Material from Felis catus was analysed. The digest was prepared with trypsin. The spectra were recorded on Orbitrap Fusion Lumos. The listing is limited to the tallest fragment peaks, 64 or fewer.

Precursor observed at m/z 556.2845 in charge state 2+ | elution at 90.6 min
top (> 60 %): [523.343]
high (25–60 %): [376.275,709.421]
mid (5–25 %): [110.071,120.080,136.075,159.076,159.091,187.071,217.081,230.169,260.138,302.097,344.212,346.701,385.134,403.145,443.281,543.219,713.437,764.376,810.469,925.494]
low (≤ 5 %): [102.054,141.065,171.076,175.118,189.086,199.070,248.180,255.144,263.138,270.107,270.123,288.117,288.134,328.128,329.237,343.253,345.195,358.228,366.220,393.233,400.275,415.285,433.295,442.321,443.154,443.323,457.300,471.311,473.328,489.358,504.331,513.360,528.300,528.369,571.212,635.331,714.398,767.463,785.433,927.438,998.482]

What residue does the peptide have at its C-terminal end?
Residue: lysine (K).

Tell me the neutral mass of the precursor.
In daltons, 1110.554, from (m/z − 1.00728) × 2.

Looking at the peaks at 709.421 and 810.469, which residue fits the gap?
A difference of 101.048 is observed; it matches threonine (T), residue mass 101.048.

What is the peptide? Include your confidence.
DADTWFK(tmt) (confidence 0.98)

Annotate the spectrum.
376.275 y1 | 523.343 y2 | 709.421 y3 | 810.469 y4 | 925.494 y5 | 187.071 b2 | 302.097 b3 | 403.145 b4 | 385.134 b4-H2O | 571.212 b5-H2O | 159.076 a2 | 189.086 internal DT-CO | 199.070 internal DT-H2O | 217.081 internal DT | 260.138 internal TW-CO | 270.107 internal ADT-H2O | 270.123 internal TW-H2O | 288.117 internal ADT | 288.134 internal TW | 120.080 imm. F | 159.091 imm. W | 230.169 tag ion